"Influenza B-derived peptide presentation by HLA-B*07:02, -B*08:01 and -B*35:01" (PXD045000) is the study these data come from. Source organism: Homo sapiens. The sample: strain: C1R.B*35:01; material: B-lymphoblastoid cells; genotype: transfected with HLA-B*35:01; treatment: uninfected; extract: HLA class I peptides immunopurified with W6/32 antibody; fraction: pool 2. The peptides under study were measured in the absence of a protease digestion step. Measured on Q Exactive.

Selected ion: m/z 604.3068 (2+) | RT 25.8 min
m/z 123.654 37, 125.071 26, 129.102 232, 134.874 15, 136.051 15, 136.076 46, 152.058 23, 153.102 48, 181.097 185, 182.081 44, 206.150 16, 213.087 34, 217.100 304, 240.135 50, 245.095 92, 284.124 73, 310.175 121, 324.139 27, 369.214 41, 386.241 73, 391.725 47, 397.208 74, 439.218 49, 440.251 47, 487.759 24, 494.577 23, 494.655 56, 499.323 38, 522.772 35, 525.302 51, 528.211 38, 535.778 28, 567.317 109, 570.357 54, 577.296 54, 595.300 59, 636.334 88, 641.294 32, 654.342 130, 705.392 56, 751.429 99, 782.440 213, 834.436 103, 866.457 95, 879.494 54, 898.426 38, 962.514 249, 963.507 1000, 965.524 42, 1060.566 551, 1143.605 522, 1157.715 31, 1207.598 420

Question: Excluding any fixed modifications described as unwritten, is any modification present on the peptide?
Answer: Yes, modified as follows: oxidation on M1.

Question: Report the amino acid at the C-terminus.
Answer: The residue is tyrosine (Y).

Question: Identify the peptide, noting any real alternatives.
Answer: M(ox)PPDAIKEKY, near certain

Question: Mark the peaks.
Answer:
136.08 → imm Y
181.10 → b2-CH4SO
182.08 → y1
213.09 → int(PD)
217.10 → a2
245.10 → b2
284.12 → int(PDA)
310.18 → y2
324.14 → b3-H2O
386.24 → int(KEK)
397.21 → int(PDAI)
439.22 → y3
499.32 → int(IKEK)
525.30 → int(PDAIK)
528.21 → b5
567.32 → y4
577.30 → b6-CH4SO
595.30 → p-H2O^2
641.29 → b6
654.34 → int(PDAIKE)
705.39 → b7-CH4SO
751.43 → y6
834.44 → b8-CH4SO
866.46 → y7
898.43 → b8
963.51 → y8
1060.57 → y9
1207.60 → p